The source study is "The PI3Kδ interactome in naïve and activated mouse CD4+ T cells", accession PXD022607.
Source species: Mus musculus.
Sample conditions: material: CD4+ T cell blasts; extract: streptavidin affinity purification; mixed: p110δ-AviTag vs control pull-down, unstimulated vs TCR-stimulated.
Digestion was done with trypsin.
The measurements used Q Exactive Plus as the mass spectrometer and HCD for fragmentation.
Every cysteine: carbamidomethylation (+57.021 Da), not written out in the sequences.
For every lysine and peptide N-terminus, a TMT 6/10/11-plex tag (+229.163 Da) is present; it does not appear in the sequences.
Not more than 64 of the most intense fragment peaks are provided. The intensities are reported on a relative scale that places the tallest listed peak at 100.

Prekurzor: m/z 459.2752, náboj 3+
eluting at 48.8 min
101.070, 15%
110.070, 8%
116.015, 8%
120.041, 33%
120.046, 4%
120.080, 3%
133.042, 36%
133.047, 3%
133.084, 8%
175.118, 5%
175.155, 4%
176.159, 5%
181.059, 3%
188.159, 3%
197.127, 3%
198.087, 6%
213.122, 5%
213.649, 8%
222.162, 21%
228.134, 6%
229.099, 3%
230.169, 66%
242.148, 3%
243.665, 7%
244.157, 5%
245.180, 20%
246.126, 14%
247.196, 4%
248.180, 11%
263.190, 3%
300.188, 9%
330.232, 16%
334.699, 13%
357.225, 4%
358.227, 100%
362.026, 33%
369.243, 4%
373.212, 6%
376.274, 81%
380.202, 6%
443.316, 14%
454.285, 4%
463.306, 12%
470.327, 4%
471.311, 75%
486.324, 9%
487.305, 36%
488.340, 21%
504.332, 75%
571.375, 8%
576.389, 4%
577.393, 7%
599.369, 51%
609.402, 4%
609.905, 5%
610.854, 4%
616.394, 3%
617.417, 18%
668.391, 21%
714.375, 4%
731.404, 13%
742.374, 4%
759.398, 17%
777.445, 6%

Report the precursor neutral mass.
1374.804 Da, found by subtracting 1.00728 from the m/z and multiplying the difference by 3.

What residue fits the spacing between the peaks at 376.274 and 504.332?
The step is 128.058; glutamine (Q) has residue mass 128.059 and matches it.

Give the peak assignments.
376.274 [y1+], 504.332 [y2+], 617.417 [y3+], 777.445 [y4+], 358.227 [b1+], 471.311 [b2+], 599.369 [b3+], 759.398 [b4+], 486.324 [y2-H2O+], 487.305 [y2-NH3+], 244.157 [y2-NH3++], 454.285 [b2-NH3+], 742.374 [b4-NH3+], 330.232 [a1+], 443.316 [a2+], 571.375 [a3+], 731.404 [a4+], 242.148 [int IQ], 101.070 [imm Q], 133.042 [imm C(cam)], 230.169 [intact tag]

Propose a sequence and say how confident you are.
  QIQCLQK, probability 0.99